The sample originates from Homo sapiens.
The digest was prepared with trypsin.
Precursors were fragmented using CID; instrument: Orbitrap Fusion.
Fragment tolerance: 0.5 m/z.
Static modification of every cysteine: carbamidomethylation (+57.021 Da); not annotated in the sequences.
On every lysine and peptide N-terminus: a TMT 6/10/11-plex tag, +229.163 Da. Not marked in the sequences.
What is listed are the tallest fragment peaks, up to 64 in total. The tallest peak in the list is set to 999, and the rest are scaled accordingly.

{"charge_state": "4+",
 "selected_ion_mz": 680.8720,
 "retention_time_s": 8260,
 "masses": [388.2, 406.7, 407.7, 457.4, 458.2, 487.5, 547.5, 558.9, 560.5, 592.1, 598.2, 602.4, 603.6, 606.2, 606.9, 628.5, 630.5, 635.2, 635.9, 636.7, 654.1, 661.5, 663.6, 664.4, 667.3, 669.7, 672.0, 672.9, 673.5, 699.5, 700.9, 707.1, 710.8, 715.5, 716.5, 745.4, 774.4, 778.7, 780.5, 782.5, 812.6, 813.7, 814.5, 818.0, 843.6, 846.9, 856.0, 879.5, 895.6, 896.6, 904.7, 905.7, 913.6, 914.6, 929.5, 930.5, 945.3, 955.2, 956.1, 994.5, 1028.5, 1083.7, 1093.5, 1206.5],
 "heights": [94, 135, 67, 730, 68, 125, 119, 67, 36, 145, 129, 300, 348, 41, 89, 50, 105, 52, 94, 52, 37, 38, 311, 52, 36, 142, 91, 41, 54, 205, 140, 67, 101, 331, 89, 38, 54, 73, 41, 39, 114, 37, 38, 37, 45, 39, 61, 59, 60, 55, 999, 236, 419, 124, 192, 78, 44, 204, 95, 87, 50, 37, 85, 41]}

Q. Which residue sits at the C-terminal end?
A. Arginine, R.

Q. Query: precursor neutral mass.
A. 2719.459 Da = 4 × (m/z − 1.00728).

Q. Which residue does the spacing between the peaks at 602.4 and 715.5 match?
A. Observed 113.1, residue mass 113.1, matched to leucine or isoleucine (L/I).

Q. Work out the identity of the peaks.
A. y3 = 388.2; b7(2+) = 457.4; y4 or a3 = 487.5; y5 = 602.4; b4 = 628.5; b11(2+) = 654.1; b5 = 699.5; y6 = 715.5; y6 iso1 = 716.5; b13(2+) = 782.5; b6 = 812.6; b6 iso1 = 813.7; y7 = 814.5; y15(2+) = 856.0; y16(2+) = 904.7; b7 = 913.6; b7 iso1 = 914.6; y8 = 929.5; y8 iso1 = 930.5; y17(2+) = 955.2; b17-18(2+) = 994.5

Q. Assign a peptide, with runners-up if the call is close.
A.
1. TPSLALTPPQAEQEVDVLDVNVR 0.99